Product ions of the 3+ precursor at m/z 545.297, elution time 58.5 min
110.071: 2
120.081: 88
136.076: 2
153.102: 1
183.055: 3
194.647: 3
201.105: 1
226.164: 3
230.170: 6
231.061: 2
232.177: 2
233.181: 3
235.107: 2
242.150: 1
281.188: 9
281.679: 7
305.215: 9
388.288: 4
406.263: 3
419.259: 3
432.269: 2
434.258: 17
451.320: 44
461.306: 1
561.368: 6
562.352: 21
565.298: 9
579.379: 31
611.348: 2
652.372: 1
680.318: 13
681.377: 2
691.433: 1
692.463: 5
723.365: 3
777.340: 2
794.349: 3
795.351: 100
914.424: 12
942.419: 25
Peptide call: [TMTpro]-EMDDFLQK[TMTpro] (near certain)
Modified residues: a TMTpro tag on the N-terminus and a TMTpro tag on K8 | Formula: C60[13C]14H118N12[15N]4O22S | Monoisotopic mass: 1632.8678 Da | Share of listed intensity explained: 88% | Backbone bonds with an ion: 7 of 7 | Protein's organism: Homo sapiens
Peak identities: 795.35 [b4], 120.08 [imm. F], 451.32 [y1], 579.38 [y2], 942.42 [b5], 562.35 [y2-NH3], 434.26 [b1], 680.32 [b3], 914.42 [a5], 305.22 [intact tag], 565.30 [b2], 281.68 [y2-NH3++], 561.37 [y2-H2O], 692.46 [y3], 226.16 [y1++], 406.26 [a1], 231.06 [int DD], 777.34 [b4-H2O], 242.15 [int LQ]

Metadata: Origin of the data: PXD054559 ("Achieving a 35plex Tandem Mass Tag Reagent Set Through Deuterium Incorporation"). Sample origin: Homo sapiens. The peptides result from digestion with trypsin. Fragmentation by HCD.